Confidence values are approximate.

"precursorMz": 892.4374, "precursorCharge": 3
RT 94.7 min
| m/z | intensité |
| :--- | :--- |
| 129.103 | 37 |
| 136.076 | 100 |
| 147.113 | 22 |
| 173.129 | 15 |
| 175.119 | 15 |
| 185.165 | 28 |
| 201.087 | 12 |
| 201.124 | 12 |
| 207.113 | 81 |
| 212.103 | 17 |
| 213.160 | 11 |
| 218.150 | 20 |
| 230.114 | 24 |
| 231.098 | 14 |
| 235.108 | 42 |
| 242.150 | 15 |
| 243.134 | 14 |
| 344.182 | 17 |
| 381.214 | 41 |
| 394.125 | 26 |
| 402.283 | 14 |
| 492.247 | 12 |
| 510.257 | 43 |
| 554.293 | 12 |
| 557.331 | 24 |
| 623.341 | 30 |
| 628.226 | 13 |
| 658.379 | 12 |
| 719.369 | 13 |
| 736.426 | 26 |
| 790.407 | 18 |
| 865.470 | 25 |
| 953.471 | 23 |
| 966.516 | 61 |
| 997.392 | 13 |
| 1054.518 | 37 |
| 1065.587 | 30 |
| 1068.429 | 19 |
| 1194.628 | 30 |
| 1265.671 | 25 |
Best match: AYYDDPNGTALTQAEVTELIEYAK 99%
Formula: C119H179N27O43
Monoisotopic mass: 2674.2650 Da
Error: +9.5 ppm
Intensity explained: 78%
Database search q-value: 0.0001
What each peak is:
129.10 → y1-H2O
136.08 → imm Y
147.11 → y1
201.09 → int(AE)
201.12 → y2-NH3
207.11 → a2
212.10 → int(PN)
218.15 → y2
230.11 → int(TQ)
231.10 → int(TE)
235.11 → b2
243.13 → int(EL)
344.18 → int(TEL)
381.21 → y3
394.13 → int(YDD)
492.25 → y4-H2O
510.26 → y4
554.29 → int(PNGTAL)
623.34 → y5
628.23 → b5
736.43 → y6
865.47 → y7
966.52 → y8
997.39 → b9
1065.59 → y9
1068.43 → b10
1194.63 → y10
1265.67 → y11

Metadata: Digest: trypsin. The fragmentation method was HCD, and the measurements were made on Orbitrap Fusion Lumos.